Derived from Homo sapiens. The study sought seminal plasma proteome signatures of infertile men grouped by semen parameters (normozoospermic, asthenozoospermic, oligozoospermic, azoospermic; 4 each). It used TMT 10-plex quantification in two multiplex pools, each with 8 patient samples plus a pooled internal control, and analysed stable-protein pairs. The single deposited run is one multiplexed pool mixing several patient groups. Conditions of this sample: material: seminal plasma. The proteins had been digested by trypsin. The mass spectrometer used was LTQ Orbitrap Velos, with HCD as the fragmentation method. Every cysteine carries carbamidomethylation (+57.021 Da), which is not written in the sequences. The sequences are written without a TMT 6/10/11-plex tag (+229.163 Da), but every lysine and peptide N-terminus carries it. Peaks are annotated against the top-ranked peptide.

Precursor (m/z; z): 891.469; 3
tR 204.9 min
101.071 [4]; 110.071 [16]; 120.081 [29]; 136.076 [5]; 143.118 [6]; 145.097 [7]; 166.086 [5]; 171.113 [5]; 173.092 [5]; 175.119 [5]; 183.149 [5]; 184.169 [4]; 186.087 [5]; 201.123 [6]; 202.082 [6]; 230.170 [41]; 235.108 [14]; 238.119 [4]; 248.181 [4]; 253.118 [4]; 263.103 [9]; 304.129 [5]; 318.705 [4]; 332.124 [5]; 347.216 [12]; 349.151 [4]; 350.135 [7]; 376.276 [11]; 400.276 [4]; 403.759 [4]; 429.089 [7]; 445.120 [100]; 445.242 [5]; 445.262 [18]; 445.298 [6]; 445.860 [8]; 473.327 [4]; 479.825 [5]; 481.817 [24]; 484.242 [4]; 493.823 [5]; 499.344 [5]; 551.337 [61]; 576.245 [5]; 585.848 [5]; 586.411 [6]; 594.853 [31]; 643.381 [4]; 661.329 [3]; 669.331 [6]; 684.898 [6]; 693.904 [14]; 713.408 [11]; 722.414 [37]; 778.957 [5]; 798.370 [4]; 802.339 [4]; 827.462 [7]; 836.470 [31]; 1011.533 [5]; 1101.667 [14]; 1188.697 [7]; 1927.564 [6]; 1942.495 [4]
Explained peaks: immonium Q 101.071 | immonium F 120.081 | internal GL-CO 143.118 | internal TA-CO 145.097 | y1 166.086 | internal GL 171.113 | internal TA 173.092 | internal AN 186.087 | internal NS 202.082 | whole tag 230.170 | y2-H2O 235.108 | y2 253.118 | internal DF 263.103 | y3-H2O 349.151 | y3-NH3 350.135 | internal PTGID 484.242 | b5++ 493.823 | b6++ 551.337 | b7-H2O++ 585.848 | b7++ 594.853 | b8++ 643.381 | b9-H2O++ 684.898 | b9++ 693.904 | b10-H2O++ 713.408 | b10++ 722.414 | b11++ 778.957 | b12-H2O++ 827.462 | b12++ 836.470 | b6 1101.667 | b7 1188.697
First choice: QKTGLDSPTGIDFSDITANSF (prob. 99%)
Monoisotopic mass: 2671.3747 Da | Matched intensity: 55% | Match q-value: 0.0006 | Organism: Homo sapiens | Precursor neutral mass: 2671.385 Da